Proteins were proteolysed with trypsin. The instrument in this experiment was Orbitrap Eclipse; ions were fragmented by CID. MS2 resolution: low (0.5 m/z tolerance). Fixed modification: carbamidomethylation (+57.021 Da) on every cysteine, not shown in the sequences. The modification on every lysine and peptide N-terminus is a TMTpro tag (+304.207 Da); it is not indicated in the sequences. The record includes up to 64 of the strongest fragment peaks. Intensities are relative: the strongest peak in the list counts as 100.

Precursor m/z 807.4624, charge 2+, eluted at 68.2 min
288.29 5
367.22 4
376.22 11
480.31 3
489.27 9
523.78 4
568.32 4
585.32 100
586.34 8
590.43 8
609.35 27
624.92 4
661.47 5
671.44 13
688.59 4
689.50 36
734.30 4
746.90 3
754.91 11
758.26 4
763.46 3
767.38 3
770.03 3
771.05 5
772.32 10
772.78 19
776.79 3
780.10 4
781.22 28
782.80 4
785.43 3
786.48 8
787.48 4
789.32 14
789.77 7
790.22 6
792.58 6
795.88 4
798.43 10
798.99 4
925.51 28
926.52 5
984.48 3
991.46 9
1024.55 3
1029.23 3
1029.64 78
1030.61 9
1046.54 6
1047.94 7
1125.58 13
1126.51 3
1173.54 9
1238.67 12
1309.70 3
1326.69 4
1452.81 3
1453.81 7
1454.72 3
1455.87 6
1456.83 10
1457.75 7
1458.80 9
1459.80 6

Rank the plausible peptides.
- AITVPQDPAELR (99%)

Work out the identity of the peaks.
y2 = 288.29, b1 = 376.22, b2 = 489.27, y5-NH3 = 568.32, y5 = 585.32, y5 iso1 = 586.34, b3 = 590.43, a4 = 661.47, b4-H2O = 671.44, b4 = 689.50, b5 = 786.48, b5 iso1 = 787.48, p-H2O^2 = 798.43, y8 = 925.51, y8 iso1 = 926.52, y9 = 1024.55, b7 = 1029.64, b7 iso1 = 1030.61, y10 = 1125.58, y11 = 1238.67, b10-NH3 = 1309.70, b10 = 1326.69